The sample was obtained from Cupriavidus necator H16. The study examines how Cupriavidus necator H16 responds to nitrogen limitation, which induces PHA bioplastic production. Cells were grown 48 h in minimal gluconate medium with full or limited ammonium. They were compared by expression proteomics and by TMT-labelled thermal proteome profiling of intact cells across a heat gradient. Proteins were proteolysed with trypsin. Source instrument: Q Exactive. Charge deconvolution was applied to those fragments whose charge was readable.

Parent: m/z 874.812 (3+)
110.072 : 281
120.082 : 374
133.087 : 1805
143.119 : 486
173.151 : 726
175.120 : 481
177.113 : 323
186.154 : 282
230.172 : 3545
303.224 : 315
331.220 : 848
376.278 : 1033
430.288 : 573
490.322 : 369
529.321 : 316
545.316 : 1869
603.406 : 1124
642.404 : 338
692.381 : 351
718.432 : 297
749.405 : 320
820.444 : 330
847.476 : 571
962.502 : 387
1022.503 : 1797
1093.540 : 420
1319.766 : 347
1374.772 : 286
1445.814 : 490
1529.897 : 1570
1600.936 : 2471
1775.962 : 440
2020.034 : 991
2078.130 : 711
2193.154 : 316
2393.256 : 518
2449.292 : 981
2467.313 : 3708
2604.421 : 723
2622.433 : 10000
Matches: {"[TMT6plex]-TVDFGASDAPLK[TMT6plex]DEDLNK[TMT6plex]": "99%"}
PTMs: a TMT 6/10/11-plex tag on the N-terminus, a TMT 6/10/11-plex tag on K12 and a TMT 6/10/11-plex tag on K18
Chemical formula: C107[13C]12H191N24[15N]3O38
Calculated monoisotopic mass: 2621.4157 Da
Bonds covered: 15 of 17
Species: Cupriavidus necator
Neutral mass: 2621.414 Da
Identified fragments: 120.082 = imm(F), 230.172 = whole tag, 303.224 = a1, 331.220 = b1, 376.278 = y1, 430.288 = b2, 490.322 = y2, 545.316 = b3, 603.406 = y3, 692.381 = b4, 718.432 = y4, 749.405 = b5, 820.444 = b6, 847.476 = y5, 962.502 = y6, 1022.503 = b8, 1093.540 = b9, 1319.766 = y7, 1529.897 = y9, 1600.936 = y10, 1775.962 = b13, 2020.034 = b15, 2078.130 = y15, 2193.154 = y16, 2622.433 = precursor